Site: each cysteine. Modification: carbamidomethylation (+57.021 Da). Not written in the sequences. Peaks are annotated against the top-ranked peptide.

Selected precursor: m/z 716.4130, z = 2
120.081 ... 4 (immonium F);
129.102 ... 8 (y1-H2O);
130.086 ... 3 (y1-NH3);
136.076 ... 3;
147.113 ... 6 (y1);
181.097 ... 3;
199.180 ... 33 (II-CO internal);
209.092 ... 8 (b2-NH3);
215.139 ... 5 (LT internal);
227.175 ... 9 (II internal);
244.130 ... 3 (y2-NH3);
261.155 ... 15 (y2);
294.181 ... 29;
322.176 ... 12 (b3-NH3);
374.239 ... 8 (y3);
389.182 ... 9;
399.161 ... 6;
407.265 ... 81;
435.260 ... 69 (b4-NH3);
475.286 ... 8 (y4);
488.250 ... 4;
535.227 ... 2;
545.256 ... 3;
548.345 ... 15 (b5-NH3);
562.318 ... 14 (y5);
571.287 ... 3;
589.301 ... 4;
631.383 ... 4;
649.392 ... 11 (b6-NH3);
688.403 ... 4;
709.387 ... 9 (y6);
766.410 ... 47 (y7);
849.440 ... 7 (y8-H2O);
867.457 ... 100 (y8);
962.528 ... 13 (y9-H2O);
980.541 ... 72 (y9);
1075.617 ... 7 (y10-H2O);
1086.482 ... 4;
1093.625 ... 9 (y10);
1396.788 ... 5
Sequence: QPIILTGFSTLNK, probability 99%
PTMs: none; Formula: C66H110N16O19; Theoretical neutral mass: 1430.8133 Da; Mass error: -1.3 ppm; Explained intensity: 75%; Measured neutral mass: 1430.811 Da; Stretches of unproven order: Q1-I3

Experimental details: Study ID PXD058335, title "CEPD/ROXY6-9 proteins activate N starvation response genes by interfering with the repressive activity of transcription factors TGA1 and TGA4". The sample comes from Arabidopsis thaliana. Sample details: strain: Col-0; material: root; treatment: biotin 150 µM, 1 h; extract: streptavidin pull-down of biotinylated proteins. Proteins were proteolysed with trypsin. MS/MS acquired on Q Exactive HF. Processing: isotope clusters collapsed and converted to charge 1; other peaks left as measured.